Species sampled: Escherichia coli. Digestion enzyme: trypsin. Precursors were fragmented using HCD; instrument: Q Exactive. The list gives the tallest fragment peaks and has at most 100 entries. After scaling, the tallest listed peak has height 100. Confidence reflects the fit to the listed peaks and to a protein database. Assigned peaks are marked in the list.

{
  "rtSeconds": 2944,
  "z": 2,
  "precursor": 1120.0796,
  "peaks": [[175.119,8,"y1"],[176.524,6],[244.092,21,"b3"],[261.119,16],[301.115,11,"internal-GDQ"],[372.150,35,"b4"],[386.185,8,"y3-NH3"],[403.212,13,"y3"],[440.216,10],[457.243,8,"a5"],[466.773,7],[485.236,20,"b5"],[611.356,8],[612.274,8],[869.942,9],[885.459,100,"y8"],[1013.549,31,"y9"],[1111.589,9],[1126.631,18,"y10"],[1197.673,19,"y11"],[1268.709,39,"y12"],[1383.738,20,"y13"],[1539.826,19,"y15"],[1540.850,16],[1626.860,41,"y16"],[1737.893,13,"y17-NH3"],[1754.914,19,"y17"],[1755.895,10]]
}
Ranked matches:
1. AGDQIQSGVDAAIKPGNTLPMR (99%)
Modified residues: none
Monoisotopic mass: 2238.1427 Da
Precursor mass error: +0.9 ppm
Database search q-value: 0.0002
Measured neutral mass: 2238.145 Da
Residues the ladder does not order: A1-D3, G8-V9, P15-L19, P20-M21